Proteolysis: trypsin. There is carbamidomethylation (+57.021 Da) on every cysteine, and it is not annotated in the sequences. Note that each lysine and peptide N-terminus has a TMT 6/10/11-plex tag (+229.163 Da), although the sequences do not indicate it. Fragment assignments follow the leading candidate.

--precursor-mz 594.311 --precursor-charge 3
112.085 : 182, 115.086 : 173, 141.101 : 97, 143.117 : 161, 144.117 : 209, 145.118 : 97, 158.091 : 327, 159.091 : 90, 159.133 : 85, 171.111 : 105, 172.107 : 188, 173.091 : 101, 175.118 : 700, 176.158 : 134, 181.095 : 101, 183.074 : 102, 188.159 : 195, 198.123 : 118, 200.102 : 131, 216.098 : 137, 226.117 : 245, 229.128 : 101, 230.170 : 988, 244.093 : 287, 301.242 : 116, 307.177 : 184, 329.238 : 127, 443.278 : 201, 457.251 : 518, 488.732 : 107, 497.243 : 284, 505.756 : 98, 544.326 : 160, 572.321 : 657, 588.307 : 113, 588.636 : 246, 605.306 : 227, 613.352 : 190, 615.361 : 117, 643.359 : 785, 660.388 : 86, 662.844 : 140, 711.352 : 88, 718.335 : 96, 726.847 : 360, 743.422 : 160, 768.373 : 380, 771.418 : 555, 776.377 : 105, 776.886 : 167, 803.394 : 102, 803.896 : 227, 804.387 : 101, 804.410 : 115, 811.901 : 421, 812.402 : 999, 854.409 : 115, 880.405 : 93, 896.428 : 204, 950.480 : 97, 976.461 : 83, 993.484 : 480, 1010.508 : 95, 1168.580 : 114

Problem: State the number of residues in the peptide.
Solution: 15 amino acid residues.

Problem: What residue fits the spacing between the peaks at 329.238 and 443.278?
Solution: Gap of 114.040 observed, consistent with residue mass 114.043 for asparagine (N).

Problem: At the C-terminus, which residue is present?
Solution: R = arginine.

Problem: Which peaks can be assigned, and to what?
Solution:
175.118: y1
457.251: y5
229.128: y5^2
613.352: y6
307.177: y6^2
1010.508: y10
505.756: y10^2
605.306: y12^2
726.847: y14^2
329.238: b1
443.278: b2
572.321: b3
643.359: b4
771.418: b5
1168.580: b9
662.844: b10^2
803.896: b14^2
158.091: y1-NH3
711.352: y7-NH3
768.373: y8-NH3
896.428: y9-NH3
993.484: y10-NH3
497.243: y10-NH3^2
718.335: y14-NH3^2
301.242: a1
544.326: a3
615.361: a4
743.422: a5
588.307: precursor-H2O^3
588.636: precursor-NH3^3
172.107: int AQ-CO
198.123: int QP-CO
200.102: int AQ
216.098: int NE-CO
226.117: int QP
244.093: int NE
112.085: imm(R-NH3)
230.170: tag ion

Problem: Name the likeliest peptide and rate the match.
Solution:
1. VNEAQPQGDRPAGGR, near certain, 99%